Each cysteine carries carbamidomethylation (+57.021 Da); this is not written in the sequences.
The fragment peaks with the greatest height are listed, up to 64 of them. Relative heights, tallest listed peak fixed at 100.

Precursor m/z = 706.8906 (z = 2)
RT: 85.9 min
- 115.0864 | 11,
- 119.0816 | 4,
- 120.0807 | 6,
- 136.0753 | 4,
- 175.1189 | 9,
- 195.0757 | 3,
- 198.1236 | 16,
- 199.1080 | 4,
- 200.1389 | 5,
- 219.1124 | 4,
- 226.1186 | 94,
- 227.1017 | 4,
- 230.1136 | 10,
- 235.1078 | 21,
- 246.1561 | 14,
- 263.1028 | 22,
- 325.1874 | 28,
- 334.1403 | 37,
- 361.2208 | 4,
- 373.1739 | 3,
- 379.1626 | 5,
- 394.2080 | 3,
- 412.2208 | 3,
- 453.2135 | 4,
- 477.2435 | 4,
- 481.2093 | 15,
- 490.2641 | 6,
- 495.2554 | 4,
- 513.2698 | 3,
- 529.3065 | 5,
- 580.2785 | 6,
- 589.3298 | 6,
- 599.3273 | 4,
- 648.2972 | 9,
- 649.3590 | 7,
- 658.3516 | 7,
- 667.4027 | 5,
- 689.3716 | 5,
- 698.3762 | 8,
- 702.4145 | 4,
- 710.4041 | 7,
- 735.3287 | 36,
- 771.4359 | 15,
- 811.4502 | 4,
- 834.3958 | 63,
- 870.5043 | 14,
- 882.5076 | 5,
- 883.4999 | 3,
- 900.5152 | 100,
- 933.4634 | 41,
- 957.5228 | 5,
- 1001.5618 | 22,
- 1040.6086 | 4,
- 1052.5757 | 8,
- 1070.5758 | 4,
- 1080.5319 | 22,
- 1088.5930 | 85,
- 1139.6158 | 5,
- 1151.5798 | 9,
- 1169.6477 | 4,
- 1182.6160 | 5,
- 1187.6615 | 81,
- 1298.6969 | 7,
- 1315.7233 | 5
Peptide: IGSDGLVLEVSAPR - 90%
Calculated mass: 1411.7671 Da
Error: -0.3 ppm
Explained intensity: 7%
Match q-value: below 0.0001
Organism: Mycobacterium tuberculosis
Precursor neutral mass: 1411.767 Da
Stretches of unproven order: I1-D4, G5-L6, V10-S11, A12-P13
Assignments: y1 175.12, y5 529.31, y6 658.35, y7 771.44, y8 870.50, y10 1040.61, b4 373.17, b11 1070.58, precursor-NH3^2 698.38
Further peaks fit a co-eluting peptide: DFAFVVSSEADAR (2+), giving y2 246.16, b2 263.10, b3 334.14, b4 481.21, b5 580.28, y6 648.30, y7 735.33, y8 834.40, y9 933.46, y10 1080.53

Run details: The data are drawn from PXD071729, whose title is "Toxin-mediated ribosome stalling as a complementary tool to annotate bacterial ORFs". Sample from Mycobacterium tuberculosis H37Rv. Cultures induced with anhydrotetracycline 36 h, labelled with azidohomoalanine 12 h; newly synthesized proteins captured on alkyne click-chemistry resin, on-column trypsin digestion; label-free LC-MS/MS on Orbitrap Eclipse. Proteins were cut into peptides with trypsin. The measurements were made on Orbitrap Eclipse.